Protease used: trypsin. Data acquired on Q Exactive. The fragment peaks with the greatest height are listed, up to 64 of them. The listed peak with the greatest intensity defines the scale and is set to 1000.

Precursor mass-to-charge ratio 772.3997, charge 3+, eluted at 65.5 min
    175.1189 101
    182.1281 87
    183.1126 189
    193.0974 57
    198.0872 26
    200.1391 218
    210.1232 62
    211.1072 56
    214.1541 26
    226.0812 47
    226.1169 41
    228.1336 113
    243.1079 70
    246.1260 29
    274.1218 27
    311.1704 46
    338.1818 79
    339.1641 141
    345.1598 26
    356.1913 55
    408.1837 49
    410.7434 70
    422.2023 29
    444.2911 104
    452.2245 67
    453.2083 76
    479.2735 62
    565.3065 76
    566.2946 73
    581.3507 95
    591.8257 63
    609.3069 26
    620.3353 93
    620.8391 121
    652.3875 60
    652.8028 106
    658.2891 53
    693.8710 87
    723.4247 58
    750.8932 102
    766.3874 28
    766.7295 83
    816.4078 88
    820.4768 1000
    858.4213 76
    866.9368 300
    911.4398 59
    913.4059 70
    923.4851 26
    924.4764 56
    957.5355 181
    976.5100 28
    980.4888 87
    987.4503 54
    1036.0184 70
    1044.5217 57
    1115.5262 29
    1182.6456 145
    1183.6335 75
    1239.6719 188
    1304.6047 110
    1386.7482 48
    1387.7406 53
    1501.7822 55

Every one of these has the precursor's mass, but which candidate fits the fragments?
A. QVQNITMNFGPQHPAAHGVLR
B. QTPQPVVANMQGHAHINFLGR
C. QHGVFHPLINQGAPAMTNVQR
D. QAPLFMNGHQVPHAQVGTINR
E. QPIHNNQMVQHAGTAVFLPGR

Option: A; peptide: QVQNITMNFGPQHPAAHGVLR. Matching b and y ions: 23 for A, 1 for B, 2 for C, 1 for D and 2 for E.

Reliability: 99%
Peaks accounted for: {"y8": 820.4768, "y16 2+": 866.9368, "a2": 200.1391, "y12": 1239.6719, "y9": 957.5355, "y11": 1182.6456, "b3-NH3": 339.1641, "y12 2+ isotope": 620.8391, "b2": 228.1336, "y4": 444.2911, "y14 2+": 750.8932, "y1": 175.1189, "y5": 581.3507, "y12 2+": 620.3353, "y15 2+": 816.4078, "y13 2+": 693.8710, "y18 2+": 980.4888, "precursor-NH3 3+": 766.7295, "b3-H2O": 338.1818, "b4-NH3": 453.2083, "y16-NH3 2+": 858.4213, "b5-H2O": 565.3065, "b5-NH3": 566.2946, "y8 2+": 410.7434, "int QN": 243.1079, "y19-NH3 2+": 1036.0184, "b4-H2O": 452.2245, "y11 2+": 591.8257, "y9 2+": 479.2735, "b2-H2O": 210.1232, "y6": 652.3875, "b8-H2O": 911.4398, "y7": 723.4247, "y19 2+": 1044.5217, "b2-NH3": 211.1072, "b3": 356.1913, "y13 isotope": 1387.7406, "y13": 1386.7482, "int PQ": 226.1169, "b10-H2O": 1115.5262, "precursor-H2O 3+": 766.3874, "y17 2+": 923.4851}